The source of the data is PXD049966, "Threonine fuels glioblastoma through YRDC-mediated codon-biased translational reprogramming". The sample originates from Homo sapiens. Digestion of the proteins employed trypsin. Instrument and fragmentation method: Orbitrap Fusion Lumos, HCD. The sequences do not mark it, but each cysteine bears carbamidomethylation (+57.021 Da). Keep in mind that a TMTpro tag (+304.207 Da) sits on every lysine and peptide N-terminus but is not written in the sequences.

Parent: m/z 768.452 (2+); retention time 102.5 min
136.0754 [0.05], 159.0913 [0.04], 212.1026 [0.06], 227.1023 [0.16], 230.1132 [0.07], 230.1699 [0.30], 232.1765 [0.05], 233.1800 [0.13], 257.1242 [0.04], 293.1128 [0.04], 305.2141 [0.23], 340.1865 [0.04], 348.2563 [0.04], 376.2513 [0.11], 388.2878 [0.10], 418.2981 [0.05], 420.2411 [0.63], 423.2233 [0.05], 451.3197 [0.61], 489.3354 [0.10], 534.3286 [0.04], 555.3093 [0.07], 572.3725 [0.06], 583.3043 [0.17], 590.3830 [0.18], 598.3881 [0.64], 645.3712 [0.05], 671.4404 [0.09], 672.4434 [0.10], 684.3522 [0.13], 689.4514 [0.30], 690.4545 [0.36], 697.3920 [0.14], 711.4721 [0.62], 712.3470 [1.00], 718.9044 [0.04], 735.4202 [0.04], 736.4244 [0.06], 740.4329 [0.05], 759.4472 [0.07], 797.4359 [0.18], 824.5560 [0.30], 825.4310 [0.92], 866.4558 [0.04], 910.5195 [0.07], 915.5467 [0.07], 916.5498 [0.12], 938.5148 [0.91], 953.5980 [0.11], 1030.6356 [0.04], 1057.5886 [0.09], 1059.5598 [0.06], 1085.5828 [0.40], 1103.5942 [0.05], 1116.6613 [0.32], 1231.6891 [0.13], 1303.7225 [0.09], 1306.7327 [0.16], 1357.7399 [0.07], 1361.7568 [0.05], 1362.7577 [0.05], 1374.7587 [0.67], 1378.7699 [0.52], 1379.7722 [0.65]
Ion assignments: {"y1 +K": 451.3197, "y2 +F": 598.3881, "y3 +L": 711.4721, "y4 +I": 824.5560, "y5 +E": 953.5980, "y6 +Y": 1116.6613, "b1 +D": 420.2411, "b2 +Y": 583.3043, "b3 +E": 712.3470, "b4 +I": 825.4310, "b5 +L": 938.5148, "b6 +F": 1085.5828, "a2": 555.3093, "a3": 684.3522, "a4": 797.4359, "a5": 910.5195, "a6": 1057.5886, "parent-H2O++": 759.4472, "internal YE": 293.1128, "imm Y": 136.0754, "whole tag": 305.2141}
Potential peptides:
- DYEILFK (prob. 99%)
Precursor neutral mass: 1534.889 Da